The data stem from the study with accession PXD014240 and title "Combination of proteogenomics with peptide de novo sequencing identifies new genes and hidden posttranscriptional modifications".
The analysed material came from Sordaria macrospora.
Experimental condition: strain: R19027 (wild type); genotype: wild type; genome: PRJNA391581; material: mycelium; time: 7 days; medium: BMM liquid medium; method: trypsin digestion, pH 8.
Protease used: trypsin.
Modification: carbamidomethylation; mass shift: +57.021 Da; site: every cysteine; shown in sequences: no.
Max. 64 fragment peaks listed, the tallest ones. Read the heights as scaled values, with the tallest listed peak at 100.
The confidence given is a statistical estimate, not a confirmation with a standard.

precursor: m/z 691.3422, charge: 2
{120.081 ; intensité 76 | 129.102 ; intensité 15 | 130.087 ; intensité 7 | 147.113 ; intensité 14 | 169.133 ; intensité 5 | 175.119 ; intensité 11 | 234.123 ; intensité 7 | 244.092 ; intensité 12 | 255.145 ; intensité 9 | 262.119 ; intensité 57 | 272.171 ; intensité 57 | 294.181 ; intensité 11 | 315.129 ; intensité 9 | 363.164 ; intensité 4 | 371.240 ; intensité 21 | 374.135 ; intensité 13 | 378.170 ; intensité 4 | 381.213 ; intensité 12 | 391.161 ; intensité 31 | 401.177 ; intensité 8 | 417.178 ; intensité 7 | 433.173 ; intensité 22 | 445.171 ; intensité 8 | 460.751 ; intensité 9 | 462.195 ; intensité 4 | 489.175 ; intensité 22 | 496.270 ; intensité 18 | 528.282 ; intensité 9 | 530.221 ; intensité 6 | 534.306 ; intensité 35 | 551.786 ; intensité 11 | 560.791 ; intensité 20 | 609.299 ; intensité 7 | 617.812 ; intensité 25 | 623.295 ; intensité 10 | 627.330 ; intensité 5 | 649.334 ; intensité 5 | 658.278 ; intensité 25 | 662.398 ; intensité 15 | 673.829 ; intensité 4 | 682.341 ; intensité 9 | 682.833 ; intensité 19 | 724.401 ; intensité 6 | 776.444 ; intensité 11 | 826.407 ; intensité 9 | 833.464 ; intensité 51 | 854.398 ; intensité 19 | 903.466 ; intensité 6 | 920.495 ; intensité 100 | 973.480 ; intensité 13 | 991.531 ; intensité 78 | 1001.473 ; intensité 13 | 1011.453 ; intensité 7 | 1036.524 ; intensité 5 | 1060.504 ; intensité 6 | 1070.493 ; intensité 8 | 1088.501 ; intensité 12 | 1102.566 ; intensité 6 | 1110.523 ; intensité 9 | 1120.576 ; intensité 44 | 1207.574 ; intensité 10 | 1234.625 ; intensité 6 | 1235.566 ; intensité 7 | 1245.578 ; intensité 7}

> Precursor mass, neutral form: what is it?
Take the m/z, subtract 1.00728, multiply what remains by 2, and you get 1380.670 Da.

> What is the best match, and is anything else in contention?
REDEQPVFSFK
Chance of being right: 0.99

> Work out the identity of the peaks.
120.081 F immonium, 129.102 y1-H2O, 130.087 y1-NH3, 147.113 y1, 294.181 y2, 378.170 b6++, 381.213 y3, 401.177 b3, 528.282 y4, 530.221 b4, 658.278 b5, 682.341 precursor-H2O++, 682.833 precursor-NH3++, 724.401 y6, 826.407 a7, 854.398 b7, 973.480 a8, 1001.473 b8, 1060.504 a9, 1070.493 b9-H2O, 1088.501 b9, 1207.574 y10-H2O, 1235.566 b10